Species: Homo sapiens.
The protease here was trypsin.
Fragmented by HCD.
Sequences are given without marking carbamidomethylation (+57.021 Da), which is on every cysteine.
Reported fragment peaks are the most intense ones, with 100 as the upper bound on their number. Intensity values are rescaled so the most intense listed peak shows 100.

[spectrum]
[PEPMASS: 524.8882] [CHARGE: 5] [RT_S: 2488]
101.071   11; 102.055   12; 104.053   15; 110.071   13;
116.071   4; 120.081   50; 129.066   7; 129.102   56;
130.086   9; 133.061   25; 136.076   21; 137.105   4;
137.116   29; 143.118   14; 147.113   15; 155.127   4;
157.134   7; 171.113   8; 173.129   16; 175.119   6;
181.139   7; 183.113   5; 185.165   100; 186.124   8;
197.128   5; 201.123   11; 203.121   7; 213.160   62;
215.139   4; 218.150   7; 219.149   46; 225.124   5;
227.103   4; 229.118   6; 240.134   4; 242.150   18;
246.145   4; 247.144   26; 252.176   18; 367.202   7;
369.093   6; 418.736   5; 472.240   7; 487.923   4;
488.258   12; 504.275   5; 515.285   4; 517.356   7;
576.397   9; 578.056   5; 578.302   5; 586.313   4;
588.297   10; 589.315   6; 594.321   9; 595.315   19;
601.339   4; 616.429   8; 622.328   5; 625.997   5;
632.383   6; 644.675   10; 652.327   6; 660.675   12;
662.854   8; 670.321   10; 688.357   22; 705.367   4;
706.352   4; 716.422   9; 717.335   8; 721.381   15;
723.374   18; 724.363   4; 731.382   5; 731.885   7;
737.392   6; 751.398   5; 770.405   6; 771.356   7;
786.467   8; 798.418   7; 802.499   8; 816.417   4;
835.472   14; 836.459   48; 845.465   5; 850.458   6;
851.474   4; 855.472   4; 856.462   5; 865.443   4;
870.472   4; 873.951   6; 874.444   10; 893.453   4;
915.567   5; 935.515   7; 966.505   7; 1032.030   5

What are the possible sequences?
VLVFVMGKEGVHGGGLNKKAYSMAK (99%)

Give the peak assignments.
[(102.055, "imm E"), (104.053, "imm M"), (110.071, "imm H"), (120.081, "imm F"), (129.102, "y1-H2O"), (130.086, "y1-NH3"), (136.076, "imm Y"), (147.113, "y1"), (185.165, "a2"), (201.123, "y2-NH3"), (213.160, "b2"), (218.150, "y2"), (487.923, "y14 3+"), (644.675, "y19 3+"), (662.854, "y13 2+"), (670.321, "y6"), (688.357, "y20 3+"), (721.381, "y21 3+"), (731.382, "y14 2+"), (731.885, "y14 2+ M+1"), (770.405, "y22 3+"), (798.418, "y7"), (865.443, "y17-NH3 2+"), (873.951, "y17 2+"), (874.444, "y17 2+ M+1"), (966.505, "y19 2+"), (1032.030, "y20 2+")]

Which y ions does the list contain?
y1, y2, y6, y7, y13, y14, y17, y19, y20, y21 and y22.